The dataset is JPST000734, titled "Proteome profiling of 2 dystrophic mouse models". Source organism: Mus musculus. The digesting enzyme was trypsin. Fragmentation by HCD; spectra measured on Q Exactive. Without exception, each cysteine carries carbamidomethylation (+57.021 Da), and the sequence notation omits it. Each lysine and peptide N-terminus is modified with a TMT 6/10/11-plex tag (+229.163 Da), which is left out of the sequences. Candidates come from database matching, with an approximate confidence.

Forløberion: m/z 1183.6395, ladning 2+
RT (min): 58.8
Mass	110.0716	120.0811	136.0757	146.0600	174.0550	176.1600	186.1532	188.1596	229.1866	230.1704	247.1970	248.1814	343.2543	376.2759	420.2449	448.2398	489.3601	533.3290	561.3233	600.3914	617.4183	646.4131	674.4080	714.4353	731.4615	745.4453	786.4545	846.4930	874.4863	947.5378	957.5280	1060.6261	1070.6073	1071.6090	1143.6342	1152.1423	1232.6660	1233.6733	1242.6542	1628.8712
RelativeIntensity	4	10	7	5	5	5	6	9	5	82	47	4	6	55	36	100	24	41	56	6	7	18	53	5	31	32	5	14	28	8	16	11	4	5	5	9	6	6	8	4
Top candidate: W[Dioxidation]LLAEM[Oxidation]LGDLTDNQLK
Confidence: probable, 90%
Modifications: dioxidation on W1 and oxidation on M6
Chemical formula: C99[13C]8H174N22[15N]2O33S
Calculated monoisotopic mass: 2365.2605 Da
Precursor error: +1.7 ppm
Share of listed intensity explained: 83%
Bond coverage: 13 of 15
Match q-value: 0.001
Stretches of unproven order: M6-L7, G8-D9
Fragment assignments:
230.1704,intact tag
376.2759,y1+
420.2449,a1+
448.2398,b1+
489.3601,y2+
533.3290,a2+
561.3233,b2+
600.3914,y3-NH3+
617.4183,y3+
646.4131,a3+
674.4080,b3+
714.4353,y4-NH3+
731.4615,y4+
745.4453,b4+
846.4930,y5+
874.4863,b5+
947.5378,y6+
957.5280,b6-CH4SO+
1060.6261,y7+
1070.6073,b7-CH4SO+
1071.6090,b7-CH4SO+ 13C
1232.6660,y9+
1233.6733,y9+ 13C
1242.6542,b9-CH4SO+
1628.8712,y13-CH4SO+